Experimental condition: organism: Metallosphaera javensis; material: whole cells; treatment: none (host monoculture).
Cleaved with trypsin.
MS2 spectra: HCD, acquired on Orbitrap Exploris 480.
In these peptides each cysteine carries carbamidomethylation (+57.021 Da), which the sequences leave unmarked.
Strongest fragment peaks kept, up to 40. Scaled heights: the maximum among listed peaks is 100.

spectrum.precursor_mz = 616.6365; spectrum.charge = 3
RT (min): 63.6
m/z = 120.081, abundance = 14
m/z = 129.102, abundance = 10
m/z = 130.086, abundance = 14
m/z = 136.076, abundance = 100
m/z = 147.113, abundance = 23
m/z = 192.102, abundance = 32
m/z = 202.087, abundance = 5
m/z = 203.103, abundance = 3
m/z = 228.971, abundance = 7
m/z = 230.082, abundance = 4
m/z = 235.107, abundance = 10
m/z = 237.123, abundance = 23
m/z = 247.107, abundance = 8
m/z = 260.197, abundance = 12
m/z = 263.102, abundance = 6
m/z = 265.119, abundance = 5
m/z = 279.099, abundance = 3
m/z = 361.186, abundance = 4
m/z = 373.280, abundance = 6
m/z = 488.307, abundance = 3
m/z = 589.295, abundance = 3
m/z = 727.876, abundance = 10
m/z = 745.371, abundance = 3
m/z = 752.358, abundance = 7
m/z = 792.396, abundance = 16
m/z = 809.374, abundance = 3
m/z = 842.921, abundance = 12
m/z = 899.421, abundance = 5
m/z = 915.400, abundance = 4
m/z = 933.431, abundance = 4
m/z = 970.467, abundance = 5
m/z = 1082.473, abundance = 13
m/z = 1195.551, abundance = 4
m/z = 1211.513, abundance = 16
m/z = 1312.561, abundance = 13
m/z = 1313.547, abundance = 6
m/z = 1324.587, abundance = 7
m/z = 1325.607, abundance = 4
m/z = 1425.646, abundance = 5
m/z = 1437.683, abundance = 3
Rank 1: YTEGAFRDWAYDLIK
Estimated confidence: 99%
Mods: none
Chemical formula: C87H122N20O25
Monoisotopic mass: 1846.8890 Da
Precursor mass error: -0.7 ppm
Backbone bonds with an ion: 7 of 14
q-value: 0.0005
Neutral mass: 1846.888 Da
Order not shown by the fragments: G4-Y11
Peaks accounted for: 120.081: imm. F; 129.102: y1-H2O; 130.086: y1-NH3; 136.076: imm. Y; 147.113: y1; 235.107: internal AY; 237.123: a2; 247.107: b2-H2O; 260.197: y2; 265.119: b2; 279.099: internal YD; 373.280: y3; 488.307: y4; 727.876: y12 2+; 792.396: y13 2+; 842.921: y14 2+
Probable co-eluting peptide: DFAFYLDGER [z=2] - 263.102: b2; 361.186: y3; 589.295: y5; 752.358: y6; 899.421: y7; 970.467: y8